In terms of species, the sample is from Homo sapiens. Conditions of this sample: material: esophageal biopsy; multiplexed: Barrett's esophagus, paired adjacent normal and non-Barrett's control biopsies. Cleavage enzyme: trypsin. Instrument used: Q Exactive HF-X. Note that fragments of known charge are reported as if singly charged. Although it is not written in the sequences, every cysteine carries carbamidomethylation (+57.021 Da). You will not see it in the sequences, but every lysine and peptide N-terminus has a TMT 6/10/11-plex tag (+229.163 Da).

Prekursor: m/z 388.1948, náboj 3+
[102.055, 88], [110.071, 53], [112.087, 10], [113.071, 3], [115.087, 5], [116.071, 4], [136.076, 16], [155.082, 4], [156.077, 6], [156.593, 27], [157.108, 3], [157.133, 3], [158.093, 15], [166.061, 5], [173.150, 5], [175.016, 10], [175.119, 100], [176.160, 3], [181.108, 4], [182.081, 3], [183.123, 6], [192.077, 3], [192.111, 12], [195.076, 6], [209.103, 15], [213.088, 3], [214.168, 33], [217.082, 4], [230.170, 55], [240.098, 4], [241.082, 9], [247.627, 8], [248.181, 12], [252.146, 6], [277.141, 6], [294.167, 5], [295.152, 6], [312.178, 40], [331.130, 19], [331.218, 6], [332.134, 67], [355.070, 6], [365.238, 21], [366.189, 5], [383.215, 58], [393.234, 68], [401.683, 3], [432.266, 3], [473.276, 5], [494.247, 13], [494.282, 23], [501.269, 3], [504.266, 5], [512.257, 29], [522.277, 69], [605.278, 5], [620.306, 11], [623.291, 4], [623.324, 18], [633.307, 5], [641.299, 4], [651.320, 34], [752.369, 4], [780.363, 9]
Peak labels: {"175.12": "y1 +R", "312.18": "y2 +H", "156.59": "y2++", "383.22": "y3 +A", "192.11": "y3++", "512.26": "y4 +E", "641.30": "y5 +E", "393.23": "b1 +Y", "522.28": "b2 +E", "651.32": "b3 +E", "780.36": "b4 +E", "157.11": "y1-H2O", "158.09": "y1-NH3", "294.17": "y2-H2O", "295.15": "y2-NH3", "366.19": "y3-NH3", "494.25": "y4-H2O", "247.63": "y4-H2O++", "623.29": "y5-H2O", "504.27": "b2-H2O", "633.31": "b3-H2O", "365.24": "a1", "494.28": "a2", "623.32": "a3", "752.37": "a4", "181.11": "internal AH-CO", "209.10": "internal AH", "102.06": "Imm-E", "110.07": "Imm-H", "112.09": "Imm-R-NH3", "136.08": "Imm-Y", "230.17": "tag ion"}
Candidate sequences:
* YEEEAHR | very strong
PTMs: only the fixed ones
Theoretical neutral mass: 1161.5617 Da
Precursor mass error: +0.7 ppm
Intensity explained: 75%
Cleavages seen: 6 of 6
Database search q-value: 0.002
Protein: Keratin, type II cytoskeletal 78 (KRT78, Q8N1N4)
Location: 201-207
Species: Homo sapiens
Measured neutral mass: 1161.563 Da
Residues the ladder does not order: none